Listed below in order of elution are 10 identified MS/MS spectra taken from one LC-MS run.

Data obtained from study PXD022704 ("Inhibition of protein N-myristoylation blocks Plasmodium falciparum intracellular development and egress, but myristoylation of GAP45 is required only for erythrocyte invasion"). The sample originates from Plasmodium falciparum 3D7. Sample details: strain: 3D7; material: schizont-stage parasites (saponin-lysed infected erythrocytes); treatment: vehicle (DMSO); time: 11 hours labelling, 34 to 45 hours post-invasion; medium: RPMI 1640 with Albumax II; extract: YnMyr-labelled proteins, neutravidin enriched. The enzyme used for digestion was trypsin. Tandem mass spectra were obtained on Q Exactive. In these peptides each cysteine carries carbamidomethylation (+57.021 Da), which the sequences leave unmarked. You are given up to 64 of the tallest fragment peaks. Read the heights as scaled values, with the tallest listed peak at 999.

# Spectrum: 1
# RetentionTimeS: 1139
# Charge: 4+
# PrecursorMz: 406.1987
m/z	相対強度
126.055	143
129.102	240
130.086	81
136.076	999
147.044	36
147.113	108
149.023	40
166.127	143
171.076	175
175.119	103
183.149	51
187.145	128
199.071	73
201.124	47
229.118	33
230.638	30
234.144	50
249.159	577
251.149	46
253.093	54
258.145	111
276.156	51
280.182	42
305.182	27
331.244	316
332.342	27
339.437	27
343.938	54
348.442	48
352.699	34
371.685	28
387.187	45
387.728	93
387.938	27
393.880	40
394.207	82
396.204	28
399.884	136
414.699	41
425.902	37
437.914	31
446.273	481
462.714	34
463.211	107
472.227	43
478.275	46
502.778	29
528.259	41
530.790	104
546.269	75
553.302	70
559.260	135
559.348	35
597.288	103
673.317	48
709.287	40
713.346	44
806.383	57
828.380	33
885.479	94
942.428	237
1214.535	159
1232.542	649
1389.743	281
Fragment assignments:
y1 +K	147.113
y2 +E	276.156
y7	806.383
y8++ +H	472.227
y10++ +SS	559.260
y11 +D	1232.542
y12++ +I	673.317
y1-H2O	129.102
y1-NH3	130.086
y2-H2O	258.145
y3-H2O	387.187
y11-H2O	1214.535
a2	249.159
ID-CO internal	201.124
ID internal	229.118
HD internal	253.093
imm(Y)	136.076
Peptide matches:
1. LYIDSSHDSAKEEK (99%)
Calculated mass: 1620.7631 Da
Explained intensity: 46%
Protein's organism: Plasmodium falciparum

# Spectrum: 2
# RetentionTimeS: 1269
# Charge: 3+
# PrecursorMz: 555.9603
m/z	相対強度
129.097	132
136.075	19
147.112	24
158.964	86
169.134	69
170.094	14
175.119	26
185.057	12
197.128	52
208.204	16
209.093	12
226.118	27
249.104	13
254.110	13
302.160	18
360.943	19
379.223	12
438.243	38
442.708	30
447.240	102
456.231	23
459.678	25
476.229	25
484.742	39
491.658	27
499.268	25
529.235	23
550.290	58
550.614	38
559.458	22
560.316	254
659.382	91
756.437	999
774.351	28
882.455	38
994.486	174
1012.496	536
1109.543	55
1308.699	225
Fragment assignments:
y1 +R	175.119
y5	560.316
y6 +V	659.382
y7 +P	756.437
y12	1308.699
y8-H2O++	438.243
prec-NH3+++	550.290
PV-CO internal	169.134
PV internal	197.128
Peptide matches:
1. NDKNTSIHPVINASR (90%)
Calculated mass: 1664.8594 Da
Explained intensity: 53%
Protein's organism: Plasmodium falciparum

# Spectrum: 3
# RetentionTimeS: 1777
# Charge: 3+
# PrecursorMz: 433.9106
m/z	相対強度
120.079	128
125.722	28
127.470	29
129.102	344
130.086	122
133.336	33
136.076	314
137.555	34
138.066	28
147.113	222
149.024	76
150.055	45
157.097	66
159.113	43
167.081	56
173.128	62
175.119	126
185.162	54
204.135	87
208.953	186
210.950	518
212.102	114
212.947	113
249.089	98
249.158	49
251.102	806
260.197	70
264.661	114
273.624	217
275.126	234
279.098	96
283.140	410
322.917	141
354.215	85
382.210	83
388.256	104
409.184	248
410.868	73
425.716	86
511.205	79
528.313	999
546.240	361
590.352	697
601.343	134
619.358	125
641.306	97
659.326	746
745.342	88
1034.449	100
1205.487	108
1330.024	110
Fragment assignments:
y1 +K	147.113
y3++ +AV	159.113
y5 +PN	528.313
y5++	264.661
b2 +HH	275.126
b2++	138.066
b5 +GVD	546.240
b5++	273.624
b6 +I	659.326
y1-H2O	129.102
y1-NH3	130.086
PNA internal	283.140
PNAV internal	382.210
HGVD internal	409.184
Peptide matches:
1. HHGVDIIPNAVK (99%)
Calculated mass: 1298.7095 Da
Explained intensity: 44%
Protein's organism: Plasmodium falciparum

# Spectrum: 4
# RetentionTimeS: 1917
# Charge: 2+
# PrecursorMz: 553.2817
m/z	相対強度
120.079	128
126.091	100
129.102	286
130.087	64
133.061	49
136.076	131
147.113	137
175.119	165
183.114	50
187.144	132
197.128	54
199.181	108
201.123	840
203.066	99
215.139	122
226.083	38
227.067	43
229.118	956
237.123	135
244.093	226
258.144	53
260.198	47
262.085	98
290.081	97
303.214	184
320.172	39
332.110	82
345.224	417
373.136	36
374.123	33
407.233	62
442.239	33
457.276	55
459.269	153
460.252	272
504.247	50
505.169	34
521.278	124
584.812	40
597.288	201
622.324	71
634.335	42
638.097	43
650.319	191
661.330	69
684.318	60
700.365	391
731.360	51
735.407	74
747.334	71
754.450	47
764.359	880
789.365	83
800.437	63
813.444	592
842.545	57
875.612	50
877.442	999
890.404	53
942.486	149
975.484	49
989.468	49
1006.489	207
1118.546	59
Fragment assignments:
y1 +K	147.113
y2 +L	260.198
y3 +M(+15.99)	407.233
y4 +N	521.278
y5 +E	650.319
y6 +N	764.359
y7 +I	877.442
y8 +E	1006.489
b2 +VE	229.118
y1-H2O	129.102
y1-NH3	130.087
y4-CH4SO	457.276
y4-NH3	504.247
y6-CH4SO	700.365
y6-NH3	747.334
y7-CH4SO	813.444
y8-CH4SO	942.486
y8-NH3	989.468
a2	201.123
NE-H2O internal	226.083
NE internal	244.093
NM(+15.99) internal	262.085
NENM(+15.99) internal	505.169
Peptide matches:
1. VEINENM(+15.99)LK (99%)
Calculated mass: 1104.5485 Da
Explained intensity: 63%
Protein's organism: Plasmodium falciparum

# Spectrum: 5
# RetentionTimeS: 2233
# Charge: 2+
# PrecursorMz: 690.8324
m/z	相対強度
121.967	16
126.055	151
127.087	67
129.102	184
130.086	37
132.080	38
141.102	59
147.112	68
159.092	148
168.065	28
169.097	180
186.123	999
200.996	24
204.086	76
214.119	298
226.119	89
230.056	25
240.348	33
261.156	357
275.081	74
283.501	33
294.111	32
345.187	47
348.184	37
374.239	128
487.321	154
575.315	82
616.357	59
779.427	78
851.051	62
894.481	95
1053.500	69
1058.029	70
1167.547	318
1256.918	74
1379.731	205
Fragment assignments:
y1 +K	147.112
y2 +N	261.156
y3 +I	374.239
y4 +L	487.321
y5 +E	616.357
y6 +Y	779.427
y8 +CN	1053.500
y9 +N	1167.547
b2 +NV	214.119
y1-H2O	129.102
y1-NH3	130.086
a2	186.123
NC internal	275.081
Peptide matches:
1. NVNCNYELINK (99%)
Calculated mass: 1379.6503 Da
Explained intensity: 63%
Protein's organism: Plasmodium falciparum

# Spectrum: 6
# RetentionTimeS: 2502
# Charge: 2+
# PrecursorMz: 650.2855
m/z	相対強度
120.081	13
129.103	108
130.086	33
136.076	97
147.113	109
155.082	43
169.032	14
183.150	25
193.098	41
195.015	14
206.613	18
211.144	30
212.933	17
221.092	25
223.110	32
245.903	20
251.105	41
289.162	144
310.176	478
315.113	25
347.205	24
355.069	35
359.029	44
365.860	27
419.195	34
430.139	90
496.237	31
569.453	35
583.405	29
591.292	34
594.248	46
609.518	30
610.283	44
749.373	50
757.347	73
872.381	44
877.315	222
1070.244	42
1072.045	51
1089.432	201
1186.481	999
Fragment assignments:
y1 +K	147.113
y2 +Y	310.176
y4 +AD	496.237
y5 +N	610.283
y6 +F	757.347
y7 +D	872.381
y9 +GC	1089.432
y10 +P	1186.481
b2 +IP	211.144
y1-H2O	129.103
y1-NH3	130.086
a2	183.150
PG internal	155.082
PGC internal	315.113
PGCD internal	430.139
imm(F)	120.081
imm(Y)	136.076
Peptide matches:
1. IPGCDFNADYK (99%)
Calculated mass: 1298.5601 Da
Explained intensity: 70%
Protein's organism: Plasmodium falciparum

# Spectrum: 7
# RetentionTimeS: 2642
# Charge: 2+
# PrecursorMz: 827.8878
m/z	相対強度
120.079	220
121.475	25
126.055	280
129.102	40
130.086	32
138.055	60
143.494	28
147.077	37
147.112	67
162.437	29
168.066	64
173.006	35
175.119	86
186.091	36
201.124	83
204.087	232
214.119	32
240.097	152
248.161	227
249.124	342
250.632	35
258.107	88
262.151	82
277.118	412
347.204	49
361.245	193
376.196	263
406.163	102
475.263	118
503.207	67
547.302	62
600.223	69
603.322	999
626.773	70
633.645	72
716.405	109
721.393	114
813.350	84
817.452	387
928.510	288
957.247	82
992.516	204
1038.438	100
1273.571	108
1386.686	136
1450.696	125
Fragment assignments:
y1 +K	147.112
y2 +T	248.161
y3 +L	361.245
y6 +NM(+15.99)V	721.393
y9 +GDV	992.516
b2 +FE	277.118
b3 +E	406.163
y1-H2O	129.102
y1-NH3	130.086
y9-CH4SO	928.510
a2	249.124
imm(F)	120.079
Peptide matches:
1. FEEQEGDVNM(+15.99)VLTK (99%)
Calculated mass: 1653.7556 Da
Explained intensity: 34%
Protein's organism: Plasmodium falciparum

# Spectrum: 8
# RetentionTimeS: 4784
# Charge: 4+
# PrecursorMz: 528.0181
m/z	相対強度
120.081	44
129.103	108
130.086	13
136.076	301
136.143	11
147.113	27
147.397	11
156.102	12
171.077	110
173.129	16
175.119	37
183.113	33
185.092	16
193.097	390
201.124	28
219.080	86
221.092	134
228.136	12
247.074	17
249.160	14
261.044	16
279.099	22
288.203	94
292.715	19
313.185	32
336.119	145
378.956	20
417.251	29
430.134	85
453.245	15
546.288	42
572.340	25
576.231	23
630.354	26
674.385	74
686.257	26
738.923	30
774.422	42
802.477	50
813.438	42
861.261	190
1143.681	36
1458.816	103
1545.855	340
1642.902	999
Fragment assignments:
y1 +R	175.119
y2 +I	288.203
y4 +EE	546.288
y5 +K	674.385
y6 +K	802.477
y9 +DLL	1143.681
y9++	572.340
y12 +SLD	1458.816
y13 +S	1545.855
y14 +P	1642.902
b2 +GY	221.092
b3 +D	336.119
y14-NH3++	813.438
a2	193.097
SL-CO internal	173.129
SL-H2O internal	183.113
PS internal	185.092
SL internal	201.124
DM-CO internal	219.080
DM internal	247.074
YD internal	279.099
imm(Y)	136.076
Peptide matches:
1. GYDMPSSLDDLLKKEEIR (99%)
Calculated mass: 2108.0460 Da
Explained intensity: 77%
Protein's organism: Plasmodium falciparum

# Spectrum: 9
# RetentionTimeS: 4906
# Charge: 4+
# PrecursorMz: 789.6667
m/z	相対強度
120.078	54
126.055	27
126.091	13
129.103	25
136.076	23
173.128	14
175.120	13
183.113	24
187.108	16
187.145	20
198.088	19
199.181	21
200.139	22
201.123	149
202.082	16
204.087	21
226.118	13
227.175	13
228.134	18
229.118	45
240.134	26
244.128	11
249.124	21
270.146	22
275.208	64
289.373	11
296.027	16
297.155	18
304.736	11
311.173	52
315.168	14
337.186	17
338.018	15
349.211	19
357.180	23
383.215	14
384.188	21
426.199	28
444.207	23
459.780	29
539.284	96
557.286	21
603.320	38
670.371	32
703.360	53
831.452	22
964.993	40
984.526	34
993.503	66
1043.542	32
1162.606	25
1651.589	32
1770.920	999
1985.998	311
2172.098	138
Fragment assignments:
y2 +KK	275.208
y6	703.360
y7 +K	831.452
y10 +TTE	1162.606
y17	1770.920
y19++ +SA	964.993
y20 +G	1985.998
y20++	993.503
y22 +SV	2172.098
b2 +DI	229.118
b3 +Q	357.180
b4 +S	444.207
b5 +L	557.286
b6 +L	670.371
b9 +SNL	984.526
y1-H2O	129.103
y3-NH3++	187.108
y9-H2O	1043.542
b4-H2O	426.199
b5-H2O	539.284
a2	201.123
LL-CO internal	199.181
NL-CO internal	200.139
SN internal	202.082
LL internal	227.175
NL internal	228.134
APA internal	240.134
DK internal	244.128
Peptide matches:
1. DIQSLLSNLSVGSAPAAAAQVTTEKPSEDKK (90%)
Calculated mass: 3154.6358 Da
Explained intensity: 80%
Protein's organism: Plasmodium falciparum

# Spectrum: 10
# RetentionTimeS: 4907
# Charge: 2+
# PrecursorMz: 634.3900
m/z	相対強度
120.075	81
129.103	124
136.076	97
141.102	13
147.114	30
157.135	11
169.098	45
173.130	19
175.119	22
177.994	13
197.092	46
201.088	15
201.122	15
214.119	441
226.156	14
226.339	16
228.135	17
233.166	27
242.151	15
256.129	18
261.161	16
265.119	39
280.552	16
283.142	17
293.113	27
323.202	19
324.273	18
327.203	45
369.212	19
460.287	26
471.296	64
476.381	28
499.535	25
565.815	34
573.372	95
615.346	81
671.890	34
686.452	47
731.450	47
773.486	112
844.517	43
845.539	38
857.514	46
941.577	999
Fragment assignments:
y1 +R	175.119
y4 +ATL	460.287
y5 +L	573.372
y6 +L	686.452
y7 +S	773.486
y8 +A	844.517
y9 +P	941.577
y9++	471.296
b2 +VN	214.119
b3 +L	327.203
b2-NH3	197.092
PA-CO internal	141.102
PA internal	169.098
SL-CO internal	173.130
SL internal	201.122
NL internal	228.135
PAS internal	256.129
LPAS internal	369.212
Peptide matches:
1. VNLPASLLATLR (99%)
Calculated mass: 1266.7660 Da
Explained intensity: 69%
Protein's organism: Plasmodium falciparum